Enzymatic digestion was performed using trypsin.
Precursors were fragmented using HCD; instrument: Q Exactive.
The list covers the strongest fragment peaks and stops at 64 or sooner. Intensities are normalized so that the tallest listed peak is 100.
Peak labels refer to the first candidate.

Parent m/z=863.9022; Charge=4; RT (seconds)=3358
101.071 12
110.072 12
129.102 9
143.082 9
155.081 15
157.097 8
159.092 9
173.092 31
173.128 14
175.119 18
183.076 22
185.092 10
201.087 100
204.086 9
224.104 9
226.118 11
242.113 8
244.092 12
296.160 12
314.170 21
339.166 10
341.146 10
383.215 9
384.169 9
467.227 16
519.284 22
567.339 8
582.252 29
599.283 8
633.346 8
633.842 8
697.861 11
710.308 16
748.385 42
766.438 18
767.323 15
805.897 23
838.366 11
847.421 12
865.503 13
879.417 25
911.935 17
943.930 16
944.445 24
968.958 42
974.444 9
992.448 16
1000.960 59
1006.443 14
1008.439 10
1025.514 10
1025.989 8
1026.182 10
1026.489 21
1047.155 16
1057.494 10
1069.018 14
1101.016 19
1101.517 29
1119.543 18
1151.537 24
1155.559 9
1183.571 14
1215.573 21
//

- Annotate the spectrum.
  175.119 → y1 +R
383.215 → y3 +HA
567.339 → y5 +AI
766.438 → y7 +AQ
519.284 → y9^2 +RD
633.346 → y11^2 +LD
697.861 → y12^2 +E
748.385 → y13^2 +T
805.897 → y14^2 +D
879.417 → y15^2 +M[Oxidation]
943.930 → y16^2 +E
1000.960 → y17^2 +N
1057.494 → y18^2 +I
1101.016 → y19^2 +S
1215.573 → y22^2 +GAT
1047.155 → y29^3
201.087 → b2 +EA
314.170 → b3 +L
1151.537 → b12
847.421 → y15-CH4SO^2
911.935 → y16-CH4SO^2
968.958 → y17-CH4SO^2
992.448 → y17-NH3^2
1069.018 → y19-CH4SO^2
1183.571 → y22-CH4SO^2
183.076 → b2-H2O
296.160 → b3-H2O
1006.443 → b10-NH3
173.092 → a2
155.081 → internal GP
157.097 → internal PS-CO
185.092 → internal PS
224.104 → internal PSG-H2O
226.118 → internal PQ
242.113 → internal PSG
244.092 → internal QD
339.166 → internal PSGP
341.146 → internal PQD
467.227 → internal PSGPQ
582.252 → internal PSGPQD
101.071 → imm(Q)
110.072 → imm(H)
633.842 → y11^2 isotope
1101.517 → y19^2 isotope

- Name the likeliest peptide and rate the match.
  EALPSGPQDQGATSINEM[Oxidation]DTELDRDAQAIHAR
Estimated confidence: 0.99
Alternatives: -

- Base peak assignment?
  The peak at m/z 201.087 is assigned to b2, which represents the first 2 residues (EA), charge 1+.

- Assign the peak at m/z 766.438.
  Assignment for m/z 766.438: y7, i.e. the last 7 residues (AQAIHAR), charge 1+.

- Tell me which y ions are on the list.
  y1, y3, y5, y7, y9, y11, y12, y13, y14, y15, y16, y17, y18, y19, y22 and y29.